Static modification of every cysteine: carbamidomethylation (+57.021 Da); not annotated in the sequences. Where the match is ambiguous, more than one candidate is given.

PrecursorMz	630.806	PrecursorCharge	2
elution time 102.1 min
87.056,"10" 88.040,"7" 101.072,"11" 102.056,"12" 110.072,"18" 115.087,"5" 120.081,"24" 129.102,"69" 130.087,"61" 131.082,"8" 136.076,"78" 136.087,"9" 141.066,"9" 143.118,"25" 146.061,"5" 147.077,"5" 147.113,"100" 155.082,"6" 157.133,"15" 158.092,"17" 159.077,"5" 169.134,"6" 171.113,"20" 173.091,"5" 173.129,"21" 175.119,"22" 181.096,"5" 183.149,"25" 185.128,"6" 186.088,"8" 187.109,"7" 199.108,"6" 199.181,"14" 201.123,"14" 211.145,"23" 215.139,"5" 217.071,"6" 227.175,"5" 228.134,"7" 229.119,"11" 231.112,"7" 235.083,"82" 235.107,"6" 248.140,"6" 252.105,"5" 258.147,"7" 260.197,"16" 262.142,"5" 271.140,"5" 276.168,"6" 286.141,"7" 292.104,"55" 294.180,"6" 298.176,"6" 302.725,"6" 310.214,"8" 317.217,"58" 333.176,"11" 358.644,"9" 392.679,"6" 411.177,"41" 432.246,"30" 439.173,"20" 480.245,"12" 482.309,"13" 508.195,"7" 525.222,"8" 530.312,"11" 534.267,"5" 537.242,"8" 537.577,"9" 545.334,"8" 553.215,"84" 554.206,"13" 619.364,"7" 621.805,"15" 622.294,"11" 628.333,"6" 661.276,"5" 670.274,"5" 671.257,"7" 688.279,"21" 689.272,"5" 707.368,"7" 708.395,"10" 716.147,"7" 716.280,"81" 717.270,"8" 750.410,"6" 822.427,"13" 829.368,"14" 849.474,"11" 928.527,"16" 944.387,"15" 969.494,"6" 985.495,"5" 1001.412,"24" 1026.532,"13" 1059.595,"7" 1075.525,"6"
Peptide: HN[-17.0265]GFNYIDGLK
Probability: 75%
Observed mass: 1259.597 Da
Marked peaks:
147.113: y1
260.197: y2
317.217: y3
432.246: y4
545.334: y5
708.395: y6
969.494: y8
1026.532: y9
235.083: b2
292.104: b3
439.173: b4
553.215: b5
716.280: b6
358.644: b6++
829.368: b7
944.387: b8
1001.412: b9
129.102: y1-H2O
130.087: y1-NH3
217.071: b2-H2O
411.177: a4
525.222: a5
621.805: parent-H2O++
622.294: parent-NH3++
143.118: internal-GL-CO
171.113: internal-GL
201.123: internal-ID-CO
229.119: internal-ID
286.141: internal-IDG
87.056: N immonium
88.040: D immonium
110.072: H immonium
120.081: F immonium
136.076: Y immonium

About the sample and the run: The study's record names Caenorhabditis elegans and Homo sapiens. The digestion used trypsin. Fragmentation: HCD; instrument: Q Exactive HF.